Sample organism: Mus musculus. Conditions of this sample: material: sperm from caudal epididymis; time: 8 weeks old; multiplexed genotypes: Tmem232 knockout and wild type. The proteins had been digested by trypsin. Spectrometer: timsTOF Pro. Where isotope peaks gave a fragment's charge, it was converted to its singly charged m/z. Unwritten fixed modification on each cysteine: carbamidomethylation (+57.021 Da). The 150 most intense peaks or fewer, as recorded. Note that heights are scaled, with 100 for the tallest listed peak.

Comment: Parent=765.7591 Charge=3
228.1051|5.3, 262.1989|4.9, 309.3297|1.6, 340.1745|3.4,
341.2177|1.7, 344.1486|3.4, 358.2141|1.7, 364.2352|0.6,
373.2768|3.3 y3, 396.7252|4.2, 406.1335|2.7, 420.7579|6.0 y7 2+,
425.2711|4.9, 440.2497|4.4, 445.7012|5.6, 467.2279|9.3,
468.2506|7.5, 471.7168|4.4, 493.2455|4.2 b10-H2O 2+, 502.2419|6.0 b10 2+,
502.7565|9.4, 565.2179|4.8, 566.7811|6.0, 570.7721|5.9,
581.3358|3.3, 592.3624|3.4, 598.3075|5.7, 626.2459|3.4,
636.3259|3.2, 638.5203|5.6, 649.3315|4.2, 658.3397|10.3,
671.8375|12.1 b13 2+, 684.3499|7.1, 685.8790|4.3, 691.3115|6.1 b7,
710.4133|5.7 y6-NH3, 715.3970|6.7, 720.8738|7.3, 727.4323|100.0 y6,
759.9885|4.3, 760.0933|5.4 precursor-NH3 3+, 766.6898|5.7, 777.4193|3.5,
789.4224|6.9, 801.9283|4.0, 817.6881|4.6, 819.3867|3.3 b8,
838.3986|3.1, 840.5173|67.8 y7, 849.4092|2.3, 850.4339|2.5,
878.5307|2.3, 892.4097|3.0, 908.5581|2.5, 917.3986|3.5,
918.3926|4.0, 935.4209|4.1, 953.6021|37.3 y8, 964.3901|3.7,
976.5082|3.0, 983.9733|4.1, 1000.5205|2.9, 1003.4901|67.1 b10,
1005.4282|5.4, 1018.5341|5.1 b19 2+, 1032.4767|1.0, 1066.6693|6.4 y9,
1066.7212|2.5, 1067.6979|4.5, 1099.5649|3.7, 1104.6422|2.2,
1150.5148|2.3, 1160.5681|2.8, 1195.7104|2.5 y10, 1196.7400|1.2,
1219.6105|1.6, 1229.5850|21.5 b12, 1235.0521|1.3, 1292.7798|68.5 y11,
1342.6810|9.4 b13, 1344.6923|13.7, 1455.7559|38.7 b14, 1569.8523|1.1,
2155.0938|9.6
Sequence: GPGDNLHQLAPELILPEQIIK (99%)
Modified residues: none | Monoisotopic mass: 2294.2634 Da | Error: -3.5 ppm | Backbone bonds with an ion: 10 of 20 | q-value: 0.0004 | Protein match: Testis-expressed protein 47 (Tex47, Q9D5W8) | Location: 195-215 | Precursor neutral mass: 2294.255 Da | Stretches of unproven order: G1-H7, L9-A10, P16-Q18, I20-K21